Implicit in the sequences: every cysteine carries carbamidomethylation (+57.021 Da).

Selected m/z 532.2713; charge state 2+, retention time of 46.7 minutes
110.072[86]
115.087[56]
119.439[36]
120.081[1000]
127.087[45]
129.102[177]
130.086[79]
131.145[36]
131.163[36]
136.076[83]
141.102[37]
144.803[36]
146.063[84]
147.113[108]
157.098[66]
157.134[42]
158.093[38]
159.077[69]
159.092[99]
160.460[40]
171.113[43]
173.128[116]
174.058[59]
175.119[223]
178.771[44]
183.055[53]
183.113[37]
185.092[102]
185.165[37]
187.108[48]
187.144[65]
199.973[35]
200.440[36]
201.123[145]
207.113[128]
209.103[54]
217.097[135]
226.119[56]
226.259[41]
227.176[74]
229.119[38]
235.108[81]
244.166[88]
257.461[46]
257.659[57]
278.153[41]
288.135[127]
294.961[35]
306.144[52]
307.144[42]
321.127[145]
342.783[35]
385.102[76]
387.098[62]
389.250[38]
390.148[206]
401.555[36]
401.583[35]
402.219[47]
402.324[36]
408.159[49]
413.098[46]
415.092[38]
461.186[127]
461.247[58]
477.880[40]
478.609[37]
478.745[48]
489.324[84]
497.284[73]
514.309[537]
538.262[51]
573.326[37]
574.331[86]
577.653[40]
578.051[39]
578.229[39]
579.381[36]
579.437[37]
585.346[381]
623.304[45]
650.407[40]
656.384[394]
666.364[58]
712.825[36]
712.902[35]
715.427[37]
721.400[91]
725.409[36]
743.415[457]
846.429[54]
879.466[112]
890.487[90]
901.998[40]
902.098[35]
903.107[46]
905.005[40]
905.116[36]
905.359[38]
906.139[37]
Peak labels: y1 +R = 175.119, y3 +PK[+114.0429] = 514.309, y4 +A = 585.346, y5 +A = 656.384, y6 +S = 743.415, y7 +F = 890.487, b1 +[+42.0106]-M = 174.058, b2 +F = 321.127, b3 +S = 408.159, y1-17 = 158.093, y3-17 = 497.284, y6-18 = 725.409, b3-18 = 390.148, b4-18 = 461.186, a1 = 146.063, int. SA = 159.077, int. FS-28 = 207.113, int. FS-18 = 217.097, int. FS = 235.108, int. FSA-18 = 288.135, int. FSA = 306.144, immonium F = 120.081
Interpretation: [+42.0106]-MFSAAPK[+114.0429]R
Estimated confidence: 99%
Calculated monoisotopic mass: 1062.5280 Da | Mass error: -0.0 ppm | Intensity explained: 51% | Bonds covered: 6 of 7 | Protein match: Translation initiation factor eIF2B subunit gamma (A0A0F7SZ34) | Location: 1-8 | Order taken from the database: P6-K7

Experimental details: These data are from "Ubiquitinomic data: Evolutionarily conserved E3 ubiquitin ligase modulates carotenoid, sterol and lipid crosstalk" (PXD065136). Sample source (organism): Phaffia rhodozyma. Conditions of this sample: strain: CBS 6938; genotype: wild type; material: cells; time: 12 h culture; extract: K-ε-GG ubiquitin remnant peptide enrichment. Digestion enzyme: trypsin. Mass spectrometer: Q Exactive HF-X. Fragmentation method: HCD.